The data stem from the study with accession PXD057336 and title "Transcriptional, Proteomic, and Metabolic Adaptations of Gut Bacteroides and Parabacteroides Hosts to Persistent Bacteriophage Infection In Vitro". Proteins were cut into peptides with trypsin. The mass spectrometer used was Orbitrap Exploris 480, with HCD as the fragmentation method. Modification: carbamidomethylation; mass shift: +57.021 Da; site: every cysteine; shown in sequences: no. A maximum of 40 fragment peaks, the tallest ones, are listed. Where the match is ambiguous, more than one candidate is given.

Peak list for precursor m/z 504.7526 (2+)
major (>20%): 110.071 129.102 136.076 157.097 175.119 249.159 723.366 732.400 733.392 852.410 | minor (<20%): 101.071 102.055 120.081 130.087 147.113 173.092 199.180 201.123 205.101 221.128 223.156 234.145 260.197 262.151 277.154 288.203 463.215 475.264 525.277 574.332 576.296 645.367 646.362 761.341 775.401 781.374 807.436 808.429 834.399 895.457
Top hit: GVEFINDSK [firm]
Modifications: none
Molecular formula: C44H69N11O16
Mass error: -1.7 ppm
Intensity explained: 38%
Bonds covered: 6 of 8
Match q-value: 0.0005
Peaks accounted for: 102.06 [imm(E)]; 120.08 [imm(F)]; 129.10 [a2]; 130.09 [y1-NH3]; 147.11 [y1]; 157.10 [b2]; 234.15 [y2]; 463.22 [y4]; 576.30 [y5]; 723.37 [y6]; 834.40 [y7-H2O]; 852.41 [y7]
Likely also present: YLSAVVNSR (2+, m/z 504.78): 175.12 [y1]; 262.15 [y2]; 277.15 [b2]; 475.26 [y4]; 574.33 [y5]; 645.37 [y6]; 732.40 [y7]